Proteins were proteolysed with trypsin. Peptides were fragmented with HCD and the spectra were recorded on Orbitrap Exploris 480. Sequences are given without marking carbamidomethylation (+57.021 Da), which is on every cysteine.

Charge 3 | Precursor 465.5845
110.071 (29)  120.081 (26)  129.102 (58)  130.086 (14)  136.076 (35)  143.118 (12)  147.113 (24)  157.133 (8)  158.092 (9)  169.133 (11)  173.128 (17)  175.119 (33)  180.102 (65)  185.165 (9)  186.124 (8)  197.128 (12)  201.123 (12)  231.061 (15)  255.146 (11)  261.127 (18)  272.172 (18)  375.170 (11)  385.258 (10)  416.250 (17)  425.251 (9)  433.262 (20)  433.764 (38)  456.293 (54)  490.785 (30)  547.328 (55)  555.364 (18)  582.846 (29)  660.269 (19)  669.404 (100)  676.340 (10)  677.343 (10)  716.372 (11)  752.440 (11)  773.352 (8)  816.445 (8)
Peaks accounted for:
  175.119 y1
  433.764 y7++
  490.785 y8++
  547.328 y9++
  582.846 y10++
  231.061 b2
  158.092 y1-NH3
  752.440 y6-NH3
  425.251 y7-NH3++
Leading candidate: DN[Deamidated]ALNPERPVLR (confidence 0.90)
Calculated mass: 1393.7314 Da; Matched intensity: 25%; Cleavages seen: 5 of 11; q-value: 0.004; Precursor neutral mass: 1393.732 Da